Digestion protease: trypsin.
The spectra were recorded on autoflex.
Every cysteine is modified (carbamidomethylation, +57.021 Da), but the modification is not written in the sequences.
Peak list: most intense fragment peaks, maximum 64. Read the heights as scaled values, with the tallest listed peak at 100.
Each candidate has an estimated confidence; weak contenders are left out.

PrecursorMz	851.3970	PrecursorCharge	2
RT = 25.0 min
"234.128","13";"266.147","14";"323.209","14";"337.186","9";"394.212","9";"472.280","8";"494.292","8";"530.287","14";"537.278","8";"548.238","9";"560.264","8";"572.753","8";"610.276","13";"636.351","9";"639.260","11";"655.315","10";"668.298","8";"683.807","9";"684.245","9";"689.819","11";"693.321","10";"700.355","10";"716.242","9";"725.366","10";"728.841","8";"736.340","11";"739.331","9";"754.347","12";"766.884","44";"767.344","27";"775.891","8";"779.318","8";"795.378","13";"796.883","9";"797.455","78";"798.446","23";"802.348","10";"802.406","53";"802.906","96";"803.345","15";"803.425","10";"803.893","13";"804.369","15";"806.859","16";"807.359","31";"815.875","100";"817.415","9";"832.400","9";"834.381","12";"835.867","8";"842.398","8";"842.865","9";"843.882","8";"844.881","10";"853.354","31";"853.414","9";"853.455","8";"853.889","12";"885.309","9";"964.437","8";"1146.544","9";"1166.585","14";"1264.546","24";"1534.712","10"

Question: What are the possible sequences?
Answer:
1. APPATGDQS(+79.97)PGLGTQPK (high, 99%)

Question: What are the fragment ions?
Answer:
| m/z | ion |
|---|---|
| 530.287 | y5 |
| 797.455 | y8 |
| 964.437 | y9 |
| 1264.546 | y12 |
| 767.344 | y15++ |
| 815.875 | y16++ |
| 266.147 | b3 |
| 337.186 | b4 |
| 610.276 | b7 |
| 1166.585 | y12-H3PO4 |
| 766.884 | y16-H3PO4++ |
| 806.859 | y16-H2O++ |
| 807.359 | b9-H3PO4 |
| 802.406 | prec-H3PO4++ |
| 842.398 | prec-H2O++ |
| 842.865 | prec-NH3++ |
| 802.906 | prec-H3PO4++ iso1 |